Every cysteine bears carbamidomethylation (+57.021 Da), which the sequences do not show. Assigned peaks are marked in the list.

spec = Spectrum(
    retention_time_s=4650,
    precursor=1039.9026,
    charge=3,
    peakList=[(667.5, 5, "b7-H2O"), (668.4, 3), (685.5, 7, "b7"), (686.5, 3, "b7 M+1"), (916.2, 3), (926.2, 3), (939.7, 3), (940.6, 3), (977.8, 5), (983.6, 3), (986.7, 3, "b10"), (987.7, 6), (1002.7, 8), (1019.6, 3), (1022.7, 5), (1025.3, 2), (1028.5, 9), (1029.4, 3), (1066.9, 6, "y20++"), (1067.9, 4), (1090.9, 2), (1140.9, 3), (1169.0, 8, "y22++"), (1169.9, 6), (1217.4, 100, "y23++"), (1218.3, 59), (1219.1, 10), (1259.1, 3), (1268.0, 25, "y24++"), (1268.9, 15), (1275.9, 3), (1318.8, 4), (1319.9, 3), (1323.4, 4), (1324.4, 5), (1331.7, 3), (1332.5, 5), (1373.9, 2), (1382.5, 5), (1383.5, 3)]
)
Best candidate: AVIATQTPGFEPAVILPATILESDGERPPK - 60%
Measured neutral mass: 3116.686 Da

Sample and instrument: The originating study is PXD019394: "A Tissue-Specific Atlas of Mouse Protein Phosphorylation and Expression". The biological source of the sample is Mus musculus. Peptides were produced with trypsin as the protease. Measured on LTQ Orbitrap (CID). Fragment m/z values are accurate only to about 0.5.